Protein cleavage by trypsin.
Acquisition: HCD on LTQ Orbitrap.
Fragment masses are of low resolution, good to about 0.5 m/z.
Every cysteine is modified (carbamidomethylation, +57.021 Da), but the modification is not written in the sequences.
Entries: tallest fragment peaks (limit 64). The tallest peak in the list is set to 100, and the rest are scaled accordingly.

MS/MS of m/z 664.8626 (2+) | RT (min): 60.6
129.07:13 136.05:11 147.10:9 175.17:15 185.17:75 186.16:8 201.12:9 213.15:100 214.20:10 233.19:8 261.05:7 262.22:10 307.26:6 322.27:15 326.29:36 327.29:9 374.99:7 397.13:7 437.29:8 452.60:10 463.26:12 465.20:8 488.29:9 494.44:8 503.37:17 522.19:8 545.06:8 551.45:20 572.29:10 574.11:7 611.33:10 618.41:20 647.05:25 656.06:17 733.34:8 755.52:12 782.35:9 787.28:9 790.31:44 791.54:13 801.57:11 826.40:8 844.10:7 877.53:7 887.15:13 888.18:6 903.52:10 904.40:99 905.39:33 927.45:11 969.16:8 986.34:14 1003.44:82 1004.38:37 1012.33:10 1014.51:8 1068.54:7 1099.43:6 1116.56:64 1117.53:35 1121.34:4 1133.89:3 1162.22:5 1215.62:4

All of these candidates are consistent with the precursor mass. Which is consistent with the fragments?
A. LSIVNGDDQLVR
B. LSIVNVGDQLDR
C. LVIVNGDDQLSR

C (LVIVNGDDQLSR).

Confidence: 99%
Peak assignments: y1 (175.17), y2 (262.22), y3 (374.99), y4 (503.37), y5 (618.41), y6 (733.34), y7 (790.31), y8 (904.40), y9 (1003.44), y10 (1116.56), y11 (1215.62), b2 (213.15), b3 (326.29), b8 (826.40), y10-NH3 (1099.43), b5-NH3 (522.19), a2 (185.17), a4 (397.13), precursor-H2O++ (656.06), y8 isotope (905.39), y9 isotope (1004.38), y10 isotope (1117.53)